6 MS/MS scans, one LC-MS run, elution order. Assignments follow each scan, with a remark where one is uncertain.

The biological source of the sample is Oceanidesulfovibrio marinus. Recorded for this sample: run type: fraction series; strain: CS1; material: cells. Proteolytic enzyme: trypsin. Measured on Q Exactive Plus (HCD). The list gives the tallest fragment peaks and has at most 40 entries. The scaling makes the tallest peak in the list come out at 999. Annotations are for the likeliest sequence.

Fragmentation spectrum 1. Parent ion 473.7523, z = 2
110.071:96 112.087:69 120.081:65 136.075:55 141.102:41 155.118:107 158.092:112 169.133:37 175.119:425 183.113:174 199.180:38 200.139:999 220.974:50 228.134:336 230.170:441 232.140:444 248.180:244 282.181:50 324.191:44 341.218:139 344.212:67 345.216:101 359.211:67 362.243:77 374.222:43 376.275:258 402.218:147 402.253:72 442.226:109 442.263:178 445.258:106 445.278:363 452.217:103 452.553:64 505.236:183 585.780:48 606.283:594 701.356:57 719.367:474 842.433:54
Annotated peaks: 175.119 [y1 +R], 232.140 [y2 +G], 505.236 [y5 +GTD], 606.283 [y6 +T], 719.367 [y7 +L], 228.134 [b2 +NL], 341.218 [b3 +L], 442.263 [b4 +T], 158.092 [y1-NH3], 701.356 [y7-H2O], 324.191 [b3-NH3], 200.139 [a2], 112.087 [imm R-NH3]
Candidates, best first:
#1 NLLTGTDGR (0.99)

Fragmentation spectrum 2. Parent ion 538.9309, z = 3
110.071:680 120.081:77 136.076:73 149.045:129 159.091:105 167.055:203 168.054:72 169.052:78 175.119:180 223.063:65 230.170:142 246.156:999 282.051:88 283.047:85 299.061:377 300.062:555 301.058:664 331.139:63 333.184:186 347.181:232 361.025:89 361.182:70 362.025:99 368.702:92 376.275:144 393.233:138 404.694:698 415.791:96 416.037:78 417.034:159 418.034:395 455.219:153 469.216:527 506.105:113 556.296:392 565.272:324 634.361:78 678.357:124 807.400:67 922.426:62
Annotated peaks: 175.119 [y1 +R], 246.156 [y2 +A], 361.182 [y3 +N(deam)], 565.272 [y5 +GF], 678.357 [y6 +I], 807.400 [y7 +E], 922.426 [y8 +D], 393.233 [b1 +(tmt)-Y], 556.296 [b2 +Y], 347.181 [b3(2+) +H], 404.694 [b4(2+) +D], 469.216 [b5(2+) +E], 110.071 [imm H], 120.081 [imm F], 136.076 [imm Y], 230.170 [intact tag]
Candidates, best first:
#1 (tmt)-YYHDEIGFN(deam)AR (0.99)

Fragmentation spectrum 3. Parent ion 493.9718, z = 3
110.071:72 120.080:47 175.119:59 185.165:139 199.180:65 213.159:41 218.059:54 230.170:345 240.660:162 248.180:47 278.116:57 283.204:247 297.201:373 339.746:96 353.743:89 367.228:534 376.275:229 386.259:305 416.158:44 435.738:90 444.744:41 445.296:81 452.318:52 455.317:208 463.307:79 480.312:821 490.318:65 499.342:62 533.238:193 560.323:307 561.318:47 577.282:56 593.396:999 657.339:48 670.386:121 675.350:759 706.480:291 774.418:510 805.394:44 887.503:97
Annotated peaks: 376.275 [y1 +K(tmt)], 463.307 [y2 +S], 560.323 [y3 +D(-h2o)], 675.350 [y4 +D], 774.418 [y5 +V], 887.503 [y6 +I], 367.228 [b1 +(tmt)-H], 480.312 [b2 +I], 240.660 [b2(2+)], 593.396 [b3 +L], 297.201 [b3(2+)], 706.480 [b4 +I], 353.743 [b4(2+)], 445.296 [y2-H2O], 657.339 [y4-H2O], 435.738 [y6-NH3(2+)], 452.318 [a2], 185.165 [internal IV-CO], 213.159 [internal IV], 110.071 [imm H], 230.170 [intact tag]
Candidates, best first:
#1 (tmt)-HILIVDD(-h2o)SK(tmt) (0.75)
#2 (tmt)-HILIVDDS(-h2o)K(tmt) (0.10)
Positional isomers that this scan does not fully resolve.

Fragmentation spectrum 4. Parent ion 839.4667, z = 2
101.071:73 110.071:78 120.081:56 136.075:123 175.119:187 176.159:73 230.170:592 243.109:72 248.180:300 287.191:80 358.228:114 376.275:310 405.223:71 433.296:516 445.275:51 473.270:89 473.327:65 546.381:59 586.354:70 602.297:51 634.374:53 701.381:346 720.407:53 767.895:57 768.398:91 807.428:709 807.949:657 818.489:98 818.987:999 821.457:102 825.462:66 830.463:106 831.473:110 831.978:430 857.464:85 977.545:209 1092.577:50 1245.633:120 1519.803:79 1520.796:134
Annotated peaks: 376.275 [y1 +K(tmt)], 433.296 [y2 +G], 720.407 [y5 +TAD], 821.457 [y6 +T], 977.545 [y8 +GV], 1092.577 [y9 +D], 287.191 [b1 +(tmt)-G], 473.270 [b2 +W], 586.354 [b3 +L], 701.381 [b4 +D], 857.464 [b6 +GV], 1245.633 [b10], 445.275 [a2], 830.463 [p-H2O(2+)], 230.170 [intact tag]
Candidates, best first:
#1 (tmt)-GWLDGVTTADGK(tmt) (0.99)

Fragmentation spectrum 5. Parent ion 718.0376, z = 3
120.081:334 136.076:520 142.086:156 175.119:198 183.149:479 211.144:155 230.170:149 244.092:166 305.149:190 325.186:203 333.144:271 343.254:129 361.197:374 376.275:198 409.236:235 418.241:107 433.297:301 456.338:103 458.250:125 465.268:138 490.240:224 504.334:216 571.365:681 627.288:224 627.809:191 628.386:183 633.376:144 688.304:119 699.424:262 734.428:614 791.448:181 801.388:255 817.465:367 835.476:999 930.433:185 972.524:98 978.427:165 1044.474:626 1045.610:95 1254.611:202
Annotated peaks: 175.119 [y1 +R], 978.427 [y8], 628.386 [b4], 699.424 [b5 +A], 458.250 [y3-H2O], 120.081 [imm F], 230.170 [intact tag]
Candidates, best first:
#1 (tmt)-VDAIAFTAGVGENDSW(ox)VR (0.35)

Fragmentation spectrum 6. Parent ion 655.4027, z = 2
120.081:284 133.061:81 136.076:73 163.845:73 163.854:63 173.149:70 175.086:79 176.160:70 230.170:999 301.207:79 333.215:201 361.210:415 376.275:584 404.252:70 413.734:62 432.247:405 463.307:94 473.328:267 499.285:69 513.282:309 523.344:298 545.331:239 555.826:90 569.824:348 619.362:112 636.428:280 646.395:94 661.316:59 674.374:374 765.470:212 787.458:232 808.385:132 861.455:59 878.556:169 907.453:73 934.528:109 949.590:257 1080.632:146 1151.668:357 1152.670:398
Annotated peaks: 376.275 [y1 +K(tmt)], 523.344 [y2 +F], 636.428 [y3 +L], 765.470 [y4 +E], 878.556 [y5 +L], 949.590 [y6 +A], 361.210 [b1 +(tmt)-M], 432.247 [b2 +A], 545.331 [b3 +L], 674.374 [b4 +E], 787.458 [b5 +L], 934.528 [b6 +F], 333.215 [a1], 404.252 [a2], 646.395 [p-H2O(2+)], 120.081 [imm F], 230.170 [intact tag]
Candidates, best first:
#1 (tmt)-MALELFK(tmt) (0.99)